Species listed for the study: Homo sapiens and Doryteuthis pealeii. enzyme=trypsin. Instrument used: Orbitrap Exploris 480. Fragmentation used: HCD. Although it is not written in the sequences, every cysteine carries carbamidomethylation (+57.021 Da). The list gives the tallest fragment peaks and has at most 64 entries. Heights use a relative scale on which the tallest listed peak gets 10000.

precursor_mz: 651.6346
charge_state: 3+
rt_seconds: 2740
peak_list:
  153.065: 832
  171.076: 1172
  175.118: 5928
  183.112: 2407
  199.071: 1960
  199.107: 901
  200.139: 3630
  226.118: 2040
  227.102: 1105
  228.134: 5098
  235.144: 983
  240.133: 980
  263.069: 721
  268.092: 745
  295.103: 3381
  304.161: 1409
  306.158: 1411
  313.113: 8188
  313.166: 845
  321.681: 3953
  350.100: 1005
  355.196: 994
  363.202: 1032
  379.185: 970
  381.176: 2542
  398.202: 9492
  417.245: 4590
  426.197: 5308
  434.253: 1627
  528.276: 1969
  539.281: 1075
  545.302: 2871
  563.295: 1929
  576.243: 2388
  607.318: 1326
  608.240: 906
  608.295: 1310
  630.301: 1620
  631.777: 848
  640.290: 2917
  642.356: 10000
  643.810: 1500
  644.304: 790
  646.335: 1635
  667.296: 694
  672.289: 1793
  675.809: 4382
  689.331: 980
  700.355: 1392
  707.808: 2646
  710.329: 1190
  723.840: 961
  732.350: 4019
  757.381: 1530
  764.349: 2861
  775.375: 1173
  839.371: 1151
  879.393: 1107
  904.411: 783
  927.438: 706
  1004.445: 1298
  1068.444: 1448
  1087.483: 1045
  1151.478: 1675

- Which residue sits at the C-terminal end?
  Arginine, i.e. R.

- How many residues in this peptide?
  Number of residues: 16.

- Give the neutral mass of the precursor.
  1951.882 Da, i.e. (m/z − 1.00728) × 3.

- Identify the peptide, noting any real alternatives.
  (-17.03)-QSNILAKM(+15.99)NDEM(+15.99)EKMR [confident, 99%]

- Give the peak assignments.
  398.202 (a4); 313.113 (b3); 175.118 (y1); 426.197 (b4); 675.809 (y11-CH4SO 2+); 732.350 (y12-CH4SO 2+); 295.103 (b3-H2O); 640.290 (y10-CH4SO 2+); 764.349 (y12 2+); 707.808 (y11 2+); 576.243 (y9-CH4SO 2+); 199.071 (b2); 563.295 (y4); 672.289 (y10 2+); 1151.478 (y9-CH4SO); 646.335 (y5-CH4SO); 434.253 (y3); 630.301 (prec-CH4SO 3+); 1068.444 (y8); 306.158 (y2); 1004.445 (y8-CH4SO); 710.329 (y5); 775.375 (y6-CH4SO); 171.076 (a2); 839.371 (y6); 539.281 (b5); 608.240 (y9 2+)

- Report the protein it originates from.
  60 kDa neurofilament protein (Q01240, Doryteuthis pealeii), residues 230 to 245; it is shared, with other genes numbering 2.